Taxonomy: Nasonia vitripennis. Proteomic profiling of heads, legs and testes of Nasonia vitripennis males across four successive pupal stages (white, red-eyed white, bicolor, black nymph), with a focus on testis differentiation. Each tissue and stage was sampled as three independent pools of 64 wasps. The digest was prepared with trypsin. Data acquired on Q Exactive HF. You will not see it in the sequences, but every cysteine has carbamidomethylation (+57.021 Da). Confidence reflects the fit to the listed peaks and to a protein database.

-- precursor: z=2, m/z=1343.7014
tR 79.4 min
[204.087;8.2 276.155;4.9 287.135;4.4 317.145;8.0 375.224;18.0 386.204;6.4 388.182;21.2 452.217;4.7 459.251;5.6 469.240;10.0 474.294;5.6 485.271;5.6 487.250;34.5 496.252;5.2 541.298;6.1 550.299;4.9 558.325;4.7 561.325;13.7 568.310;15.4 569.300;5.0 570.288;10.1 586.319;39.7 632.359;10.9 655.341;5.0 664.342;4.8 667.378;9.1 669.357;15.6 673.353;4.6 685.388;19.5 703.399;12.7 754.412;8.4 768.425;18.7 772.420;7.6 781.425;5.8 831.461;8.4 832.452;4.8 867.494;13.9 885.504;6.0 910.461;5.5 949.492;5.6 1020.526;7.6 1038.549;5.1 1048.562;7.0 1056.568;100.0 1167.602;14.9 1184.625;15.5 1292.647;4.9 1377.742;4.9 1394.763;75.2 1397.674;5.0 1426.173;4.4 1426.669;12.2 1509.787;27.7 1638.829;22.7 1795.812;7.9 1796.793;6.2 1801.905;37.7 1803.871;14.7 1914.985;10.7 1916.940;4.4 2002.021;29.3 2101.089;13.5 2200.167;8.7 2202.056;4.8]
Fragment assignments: {"y2 +EK": 276.155, "y3 +V": 375.224, "y4 +V": 474.294, "y5 +S": 561.325, "y6 +A": 632.359, "y7 +A": 703.399, "y8 +Q": 831.461, "y10 +PQ": 1056.568, "y11 +Q": 1184.625, "y13 +PI": 1394.763, "y14 +D": 1509.787, "y15 +E": 1638.829, "y16 +Y": 1801.905, "y17 +L": 1914.985, "y18 +S": 2002.021, "y19 +V": 2101.089, "y20 +V": 2200.167, "b3 +TSQ": 317.145, "b4 +A": 388.182, "b5 +V": 487.250, "b6 +V": 586.319, "b7 +V": 685.388, "b8 +S": 772.420, "b9 +L": 885.504, "b10 +Y": 1048.562, "b12 +ED": 1292.647, "y10-H2O": 1038.549, "y11-NH3": 1167.602, "y13-NH3": 1377.742, "b5-H2O": 469.240, "b6-H2O": 568.310, "b7-H2O": 667.378, "b8-H2O": 754.412, "b9-H2O": 867.494, "a6": 558.325, "int(SQA)": 287.135, "int(SQAV)": 386.204, "int(PQQAA)": 496.252}
Hits:
#1 TSQAVVVSLYEDPIQPQQAASVVEK - 0.99
Modified residues: none | Chemical formula: C118H192N30O41 | Calculated monoisotopic mass: 2685.3861 Da | Mass error: +0.8 ppm | Matched intensity: 78% | Cleavages seen: 19 of 24 | Source protein: Profilin (100114163, A0A7M7G7T1) | Protein positions: 92-116 | Species: Nasonia vitripennis | Neutral mass: 2685.388 Da